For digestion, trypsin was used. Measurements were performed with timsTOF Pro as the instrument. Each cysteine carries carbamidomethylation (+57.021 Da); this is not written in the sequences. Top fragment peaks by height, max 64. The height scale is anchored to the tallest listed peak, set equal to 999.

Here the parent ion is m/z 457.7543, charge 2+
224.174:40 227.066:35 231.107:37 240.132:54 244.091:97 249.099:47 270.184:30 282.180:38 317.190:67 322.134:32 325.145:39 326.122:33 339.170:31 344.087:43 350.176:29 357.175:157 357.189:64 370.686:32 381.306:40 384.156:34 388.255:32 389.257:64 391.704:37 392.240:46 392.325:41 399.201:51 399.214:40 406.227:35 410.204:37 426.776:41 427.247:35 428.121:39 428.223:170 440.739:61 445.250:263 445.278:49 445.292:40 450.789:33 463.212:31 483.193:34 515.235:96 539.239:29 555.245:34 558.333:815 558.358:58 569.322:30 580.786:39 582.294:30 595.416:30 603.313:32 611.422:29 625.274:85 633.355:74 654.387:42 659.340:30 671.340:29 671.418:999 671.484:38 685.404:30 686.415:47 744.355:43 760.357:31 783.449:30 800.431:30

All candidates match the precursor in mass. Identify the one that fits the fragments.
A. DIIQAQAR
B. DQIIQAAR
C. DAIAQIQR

Which one? B, DQIIQAAR. Matched b and y ions by option: 1 for A, 6 for B and 0 for C.

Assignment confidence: highly likely, 95%
Fragment annotation:
227.07  b2-NH3
244.09  b2
317.19  y3
339.17  b3-H2O
357.18  b3
428.22  y4-NH3
445.25  y4
558.33  y5
654.39  y6-NH3
671.42  y6